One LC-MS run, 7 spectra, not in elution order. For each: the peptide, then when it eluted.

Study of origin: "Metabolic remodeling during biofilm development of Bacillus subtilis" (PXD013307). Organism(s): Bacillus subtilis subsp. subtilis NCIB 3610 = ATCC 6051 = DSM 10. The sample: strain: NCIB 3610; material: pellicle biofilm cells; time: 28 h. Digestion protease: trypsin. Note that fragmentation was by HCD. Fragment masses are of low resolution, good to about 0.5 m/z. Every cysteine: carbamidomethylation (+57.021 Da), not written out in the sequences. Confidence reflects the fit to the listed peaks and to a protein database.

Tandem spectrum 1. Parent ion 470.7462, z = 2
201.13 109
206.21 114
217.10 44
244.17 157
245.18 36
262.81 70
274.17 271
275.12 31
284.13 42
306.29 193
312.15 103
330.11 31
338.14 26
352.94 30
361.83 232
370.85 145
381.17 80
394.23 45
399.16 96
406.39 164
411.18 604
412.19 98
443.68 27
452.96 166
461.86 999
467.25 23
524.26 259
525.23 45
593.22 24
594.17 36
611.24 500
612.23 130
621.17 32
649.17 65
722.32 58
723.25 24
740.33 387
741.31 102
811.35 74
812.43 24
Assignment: EAESLHVR
Estimated probability: 0.99
Could also be: none found
Fragment matches: 274.17 -> y2 +VR; 411.18 -> y3 +H; 524.26 -> y4 +L; 262.81 -> y4^2; 611.24 -> y5 +S; 306.29 -> y5^2; 740.33 -> y6 +E; 370.85 -> y6^2; 811.35 -> y7 +A; 406.39 -> y7^2; 201.13 -> b2 +EA; 330.11 -> b3 +E; 394.23 -> y3-NH3; 593.22 -> y5-H2O; 722.32 -> y6-H2O; 361.83 -> y6-H2O^2; 312.15 -> b3-H2O; 399.16 -> b4-H2O; 649.17 -> b6-H2O; 461.86 -> prec-H2O^2; 412.19 -> y3 13C; 525.23 -> y4 13C; 612.23 -> y5 13C; 741.31 -> y6 13C; 812.43 -> y7 13C
RT: 19.2 min

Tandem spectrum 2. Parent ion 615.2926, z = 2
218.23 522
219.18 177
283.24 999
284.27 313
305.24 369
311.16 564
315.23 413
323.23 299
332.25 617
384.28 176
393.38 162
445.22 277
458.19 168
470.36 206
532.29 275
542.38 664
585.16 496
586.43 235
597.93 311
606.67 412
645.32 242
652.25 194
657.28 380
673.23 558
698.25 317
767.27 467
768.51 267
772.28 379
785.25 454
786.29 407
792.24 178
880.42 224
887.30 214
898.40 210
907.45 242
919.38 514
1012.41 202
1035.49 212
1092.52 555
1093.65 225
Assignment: FYFVSACAHK
Estimated probability: 0.99
Could also be: none found
Fragment matches: 673.23 -> y6; 772.28 -> y7 +V; 919.38 -> y8 +F; 311.16 -> b2 +FY; 458.19 -> b3 +F
RT: 31.8 min

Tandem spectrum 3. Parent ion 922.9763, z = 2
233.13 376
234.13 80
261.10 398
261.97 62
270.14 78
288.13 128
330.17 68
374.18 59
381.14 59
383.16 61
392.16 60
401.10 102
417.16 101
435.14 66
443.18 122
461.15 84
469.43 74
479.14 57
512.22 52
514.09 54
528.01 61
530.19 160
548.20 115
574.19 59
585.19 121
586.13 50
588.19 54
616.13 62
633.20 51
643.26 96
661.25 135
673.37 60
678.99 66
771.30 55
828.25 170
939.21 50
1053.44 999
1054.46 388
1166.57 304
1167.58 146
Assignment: FLMSSILPQGWGFFSK
Estimated probability: 0.99
Could also be: none found
Fragment matches: 234.13 -> y2 +SK; 381.14 -> y3 +F; 585.19 -> y5 +GF; 771.30 -> y6 +W; 828.25 -> y7 +G; 1053.44 -> y9 +PQ; 1166.57 -> y10 +L; 261.10 -> b2 +FL; 392.16 -> b3 +M; 479.14 -> b4 +S; 374.18 -> b3-H2O; 461.15 -> b4-H2O; 548.20 -> b5-H2O; 661.25 -> b6-H2O; 233.13 -> a2; 586.13 -> y5 13C; 1054.46 -> y9 13C; 1167.58 -> y10 13C
RT: 68.7 min

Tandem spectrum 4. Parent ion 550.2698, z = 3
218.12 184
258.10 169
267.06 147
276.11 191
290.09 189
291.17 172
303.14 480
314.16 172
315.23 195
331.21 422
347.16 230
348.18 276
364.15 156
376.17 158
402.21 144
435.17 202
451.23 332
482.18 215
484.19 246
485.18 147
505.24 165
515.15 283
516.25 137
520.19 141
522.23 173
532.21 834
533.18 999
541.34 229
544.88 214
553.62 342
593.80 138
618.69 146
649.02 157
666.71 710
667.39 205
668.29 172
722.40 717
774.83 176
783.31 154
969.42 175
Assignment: TSQPEHSVDAIHEAK
Estimated probability: 0.99
Could also be: none found
Fragment matches: 218.12 -> y2 +AK; 347.16 -> y3 +E; 484.19 -> y4 +H; 783.31 -> y7 +DAI; 969.42 -> y9 +SV; 553.62 -> y10^2 +H; 618.69 -> y11^2 +E; 666.71 -> y12^2 +P; 774.83 -> y14^2 +SQ; 435.17 -> b12^3
RT: 19.5 min

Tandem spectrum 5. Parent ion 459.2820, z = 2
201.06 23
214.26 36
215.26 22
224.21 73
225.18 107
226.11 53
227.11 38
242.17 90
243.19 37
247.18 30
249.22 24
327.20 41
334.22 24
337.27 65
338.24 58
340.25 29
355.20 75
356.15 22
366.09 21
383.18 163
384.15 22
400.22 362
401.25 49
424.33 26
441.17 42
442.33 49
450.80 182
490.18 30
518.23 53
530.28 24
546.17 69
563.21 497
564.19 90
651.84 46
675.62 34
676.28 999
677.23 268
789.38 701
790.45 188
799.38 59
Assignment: KLIYPQR
Estimated probability: 0.99
Could also be: none found
Fragment matches: 400.22 -> y3 +PQR; 563.21 -> y4 +Y; 676.28 -> y5 +I; 789.38 -> y6 +L; 242.17 -> b2 +KL; 355.20 -> b3 +I; 518.23 -> b4 +Y; 383.18 -> y3-NH3; 546.17 -> y4-NH3; 224.21 -> b2-H2O; 225.18 -> b2-NH3; 337.27 -> b3-H2O; 214.26 -> a2; 327.20 -> a3; 356.15 -> b3 13C; 384.15 -> y3-NH3 13C; 401.25 -> y3 13C; 564.19 -> y4 13C; 677.23 -> y5 13C; 790.45 -> y6 13C
RT: 21.8 min

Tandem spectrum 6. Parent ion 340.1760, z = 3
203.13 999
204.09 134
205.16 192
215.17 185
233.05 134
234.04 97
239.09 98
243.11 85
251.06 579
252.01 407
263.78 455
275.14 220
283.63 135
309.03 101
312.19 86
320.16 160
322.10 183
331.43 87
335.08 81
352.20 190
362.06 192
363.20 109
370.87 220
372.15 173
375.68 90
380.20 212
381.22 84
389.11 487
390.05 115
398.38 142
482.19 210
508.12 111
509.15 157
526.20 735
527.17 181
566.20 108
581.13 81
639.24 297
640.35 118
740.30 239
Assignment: FMTLHNGAK
Estimated probability: 0.99
Could also be: none found
Fragment matches: 275.14 -> y3 +GAK; 389.11 -> y4 +N; 526.20 -> y5 +H; 263.78 -> y5^2; 639.24 -> y6 +L; 320.16 -> y6^2; 740.30 -> y7 +T; 370.87 -> y7^2; 380.20 -> b3 +FMT; 509.15 -> y5-NH3; 362.06 -> b3-H2O; 251.06 -> a2; 390.05 -> y4 13C; 527.17 -> y5 13C; 640.35 -> y6 13C
RT: 22.5 min

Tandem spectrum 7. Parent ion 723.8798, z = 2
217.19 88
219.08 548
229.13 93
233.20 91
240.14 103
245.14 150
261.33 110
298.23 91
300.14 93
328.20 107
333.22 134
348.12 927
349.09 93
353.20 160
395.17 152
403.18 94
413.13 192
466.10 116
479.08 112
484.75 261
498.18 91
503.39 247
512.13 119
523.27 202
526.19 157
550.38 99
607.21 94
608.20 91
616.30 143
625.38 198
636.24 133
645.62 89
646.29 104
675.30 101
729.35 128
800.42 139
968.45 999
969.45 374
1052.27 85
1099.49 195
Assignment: SMEMPAALLGIWK
Estimated probability: 0.99
Could also be: none found
Fragment matches: 333.22 -> y2 +WK; 503.39 -> y4 +GI; 616.30 -> y5 +L; 729.35 -> y6 +L; 800.42 -> y7 +A; 968.45 -> y9 +PA; 484.75 -> y9^2; 1099.49 -> y10 +M; 550.38 -> y10^2; 219.08 -> b2 +SM; 348.12 -> b3 +E; 479.08 -> b4 +M; 969.45 -> y9 13C
RT: 63.1 min